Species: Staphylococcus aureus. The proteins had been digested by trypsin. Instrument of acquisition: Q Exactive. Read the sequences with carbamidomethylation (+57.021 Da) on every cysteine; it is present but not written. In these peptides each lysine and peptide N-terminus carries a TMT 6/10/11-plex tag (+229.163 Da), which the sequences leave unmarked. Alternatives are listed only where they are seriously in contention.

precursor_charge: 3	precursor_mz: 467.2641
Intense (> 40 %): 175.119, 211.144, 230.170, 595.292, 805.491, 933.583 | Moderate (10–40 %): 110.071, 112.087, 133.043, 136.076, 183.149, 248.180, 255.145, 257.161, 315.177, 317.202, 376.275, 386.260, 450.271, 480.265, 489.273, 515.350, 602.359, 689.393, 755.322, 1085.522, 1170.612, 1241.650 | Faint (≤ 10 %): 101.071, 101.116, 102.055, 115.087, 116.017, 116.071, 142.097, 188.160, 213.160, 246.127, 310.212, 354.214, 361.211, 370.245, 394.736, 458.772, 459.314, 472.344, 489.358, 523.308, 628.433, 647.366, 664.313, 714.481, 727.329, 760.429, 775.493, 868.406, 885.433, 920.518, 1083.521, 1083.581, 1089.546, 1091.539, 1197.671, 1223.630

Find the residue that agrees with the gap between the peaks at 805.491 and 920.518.
Between the peaks lies a gap of 115.027, matching asparagine (N) with deamidation, for which the residue mass is 115.027.

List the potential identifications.
SYN[+0.9840]CLKR - 0.99

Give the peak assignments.
112.087: imm R-NH3 | 133.043: imm C(cam) | 136.076: imm Y | 175.119: y1+ | 230.170: whole tag | 317.202: b1+ | 394.736: y4-NH3++ | 480.265: b2+ | 515.350: y2-NH3+ | 595.292: b3+ | 628.433: y3-NH3+ | 727.329: a4+ | 755.322: b4+ | 805.491: y4+ | 868.406: b5+ | 920.518: y5+ | 1083.581: y6+